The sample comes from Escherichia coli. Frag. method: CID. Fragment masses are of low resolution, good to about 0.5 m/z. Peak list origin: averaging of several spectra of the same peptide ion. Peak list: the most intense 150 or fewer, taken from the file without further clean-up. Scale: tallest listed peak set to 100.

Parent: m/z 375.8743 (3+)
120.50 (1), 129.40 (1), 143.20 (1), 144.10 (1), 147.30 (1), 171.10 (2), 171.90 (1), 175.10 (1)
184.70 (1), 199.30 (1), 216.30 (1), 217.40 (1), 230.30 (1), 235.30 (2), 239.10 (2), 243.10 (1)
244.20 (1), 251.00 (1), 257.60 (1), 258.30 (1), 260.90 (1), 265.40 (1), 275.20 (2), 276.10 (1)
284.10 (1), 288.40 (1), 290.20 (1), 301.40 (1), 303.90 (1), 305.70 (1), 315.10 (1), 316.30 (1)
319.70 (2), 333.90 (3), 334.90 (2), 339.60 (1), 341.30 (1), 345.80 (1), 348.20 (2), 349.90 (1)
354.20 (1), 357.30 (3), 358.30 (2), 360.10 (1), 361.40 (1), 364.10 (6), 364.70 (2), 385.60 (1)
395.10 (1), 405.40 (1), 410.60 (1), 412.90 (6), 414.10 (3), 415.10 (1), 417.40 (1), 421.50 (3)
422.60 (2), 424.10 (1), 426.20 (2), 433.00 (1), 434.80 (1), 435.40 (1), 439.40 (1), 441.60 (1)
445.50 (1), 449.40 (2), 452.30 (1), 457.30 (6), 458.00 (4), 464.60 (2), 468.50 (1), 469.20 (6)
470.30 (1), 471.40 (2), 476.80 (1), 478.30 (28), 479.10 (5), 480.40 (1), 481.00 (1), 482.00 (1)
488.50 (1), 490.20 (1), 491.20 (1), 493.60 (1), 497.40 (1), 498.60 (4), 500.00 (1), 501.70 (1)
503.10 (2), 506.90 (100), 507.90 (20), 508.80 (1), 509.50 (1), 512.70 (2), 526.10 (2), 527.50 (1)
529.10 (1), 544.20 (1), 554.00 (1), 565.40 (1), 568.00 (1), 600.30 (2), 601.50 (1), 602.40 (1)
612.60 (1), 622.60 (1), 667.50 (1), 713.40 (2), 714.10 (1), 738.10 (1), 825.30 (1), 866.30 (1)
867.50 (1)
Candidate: IGLELMGHQK
Conf.: firm, 99%
Other possibilities: none found
Mods: none | Monoisotopic mass: 1124.6012 Da | Matched intensity: 51% | Source protein: Aspartate ammonia-lyase (aspA, P0AC38) | Protein's organism: Escherichia coli
Matched peaks:
y(4)	469.20
y(4)++	235.30
y(6)	713.40
y(6)++	357.30
y(8)++	478.30
y(9)++	506.90
b(2)	171.10
b(5)	526.10
y(4) M+1	470.30